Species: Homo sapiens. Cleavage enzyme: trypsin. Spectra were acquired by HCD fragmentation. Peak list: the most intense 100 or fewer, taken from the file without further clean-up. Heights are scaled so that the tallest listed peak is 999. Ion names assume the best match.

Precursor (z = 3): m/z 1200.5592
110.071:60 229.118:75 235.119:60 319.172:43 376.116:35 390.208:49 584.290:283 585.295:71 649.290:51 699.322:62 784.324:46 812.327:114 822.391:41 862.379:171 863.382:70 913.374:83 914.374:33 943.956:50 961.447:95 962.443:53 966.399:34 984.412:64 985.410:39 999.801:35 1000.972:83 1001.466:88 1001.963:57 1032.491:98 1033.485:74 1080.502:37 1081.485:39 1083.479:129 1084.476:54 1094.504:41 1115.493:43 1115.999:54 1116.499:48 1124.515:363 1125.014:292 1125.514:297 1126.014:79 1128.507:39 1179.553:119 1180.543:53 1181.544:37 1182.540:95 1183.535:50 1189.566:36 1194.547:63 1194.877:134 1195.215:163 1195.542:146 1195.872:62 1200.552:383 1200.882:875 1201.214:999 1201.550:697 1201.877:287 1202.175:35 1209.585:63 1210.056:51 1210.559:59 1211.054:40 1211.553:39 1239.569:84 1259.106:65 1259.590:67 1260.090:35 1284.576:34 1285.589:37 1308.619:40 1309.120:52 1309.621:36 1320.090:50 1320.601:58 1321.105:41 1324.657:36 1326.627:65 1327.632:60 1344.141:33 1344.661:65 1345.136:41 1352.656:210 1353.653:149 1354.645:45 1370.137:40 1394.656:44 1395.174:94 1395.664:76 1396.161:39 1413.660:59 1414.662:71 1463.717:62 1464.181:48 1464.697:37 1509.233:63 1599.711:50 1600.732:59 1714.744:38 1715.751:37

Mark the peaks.
110.071 Imm-H, 229.118 b2, 235.119 internal PH, 319.172 y3, 376.116 internal MED, 390.208 y4, 584.290 y6, 585.295 y6 isotope, 649.290 internal PHGLED, 699.322 y7, 784.324 a7, 812.327 b7, 822.391 b16++, 862.379 y8, 863.382 y8 isotope, 913.374 b8, 914.374 b8 isotope, 961.447 y9, 962.443 y9 isotope, 966.399 b9-H2O, 984.412 b9, 985.410 b9 isotope, 1000.972 b19++, 1001.466 b19++ isotope, 1001.963 b19++ 2nd isotope, 1032.491 y10, 1083.479 b10, 1084.476 b10 isotope, 1115.493 y20-H2O++, 1115.999 y20-H2O++ isotope, 1116.499 y20-H2O++ 2nd isotope, 1124.515 y20++, 1125.014 y20++ isotope, 1125.514 y20++ 2nd isotope, 1126.014 y20++ 3rd isotope, 1128.507 b21-H2O++, 1179.553 y11, 1182.540 b11, 1183.535 b11 isotope, 1194.547 p-H2O+++, 1194.877 p-H2O+++ isotope, 1195.215 p-H2O+++ 2nd isotope, 1195.542 p-H2O+++ 3rd isotope, 1200.552 p+++, 1200.882 p+++ isotope, 1201.214 p+++ 2nd isotope, 1201.550 p+++ 3rd isotope, 1209.585 y22++, 1239.569 b12, 1259.106 y23++, 1284.576 b23++, 1308.619 y24++, 1309.120 y24++ isotope, 1309.621 y24++ 2nd isotope, 1320.090 b24++, 1320.601 b24++ isotope, 1321.105 b24++ 2nd isotope, 1324.657 a13, 1326.627 y12, 1327.632 y12 isotope, 1344.141 y25++, 1352.656 b13, 1353.653 b13 isotope, 1394.656 y26++, 1413.660 y13, 1414.662 y13 isotope, 1599.711 y14, 1714.744 y15, 1715.751 y15 isotope

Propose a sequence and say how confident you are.
VEMEDAHTAVVGIPHGLEDWSFFAVYDGHAGSR (confident)

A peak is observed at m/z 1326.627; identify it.
The m/z 1326.627 peak is y12, meaning the last 12 residues (FFAVYDGHAGSR), charge 1+.